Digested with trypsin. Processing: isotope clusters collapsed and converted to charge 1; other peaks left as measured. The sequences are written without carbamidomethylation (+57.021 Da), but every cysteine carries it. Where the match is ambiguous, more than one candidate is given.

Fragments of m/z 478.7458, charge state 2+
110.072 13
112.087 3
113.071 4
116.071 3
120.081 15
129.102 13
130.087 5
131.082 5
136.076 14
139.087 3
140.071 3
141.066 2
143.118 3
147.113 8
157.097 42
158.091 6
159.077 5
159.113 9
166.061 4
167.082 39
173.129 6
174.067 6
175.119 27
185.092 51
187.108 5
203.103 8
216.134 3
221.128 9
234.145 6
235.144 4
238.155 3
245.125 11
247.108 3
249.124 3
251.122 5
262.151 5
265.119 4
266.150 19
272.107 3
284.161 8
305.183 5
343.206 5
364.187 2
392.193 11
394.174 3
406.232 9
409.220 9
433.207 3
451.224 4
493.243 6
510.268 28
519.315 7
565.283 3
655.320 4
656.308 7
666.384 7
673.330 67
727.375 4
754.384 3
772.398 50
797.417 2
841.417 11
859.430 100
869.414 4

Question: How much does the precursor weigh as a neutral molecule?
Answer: 955.477 Da = 2 × (m/z − 1.00728).

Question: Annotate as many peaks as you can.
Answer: {"imm R-NH3": 112.087, "imm F": 120.081, "imm Y": 136.076, "a2": 157.097, "y1-NH3": 158.091, "internal SV-CO": 159.113, "b2-H2O": 167.082, "y1": 175.119, "b2": 185.092, "internal SV": 187.108, "internal TF-CO": 221.128, "y2-NH3": 245.125, "internal YT-H2O": 247.108, "internal TF": 249.124, "y2": 262.151, "internal YT": 265.119, "b3-H2O": 266.150, "b3": 284.161, "internal VYT": 364.187, "y3-NH3": 392.193, "y3": 409.220, "y4-NH3": 493.243, "y4": 510.268, "y5-H2O": 655.320, "y5-NH3": 656.308, "y5": 673.330, "y6-H2O": 754.384, "y6": 772.398, "y7-H2O": 841.417, "y7": 859.430}

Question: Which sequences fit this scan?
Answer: PSVYTFSR
How sure: 99%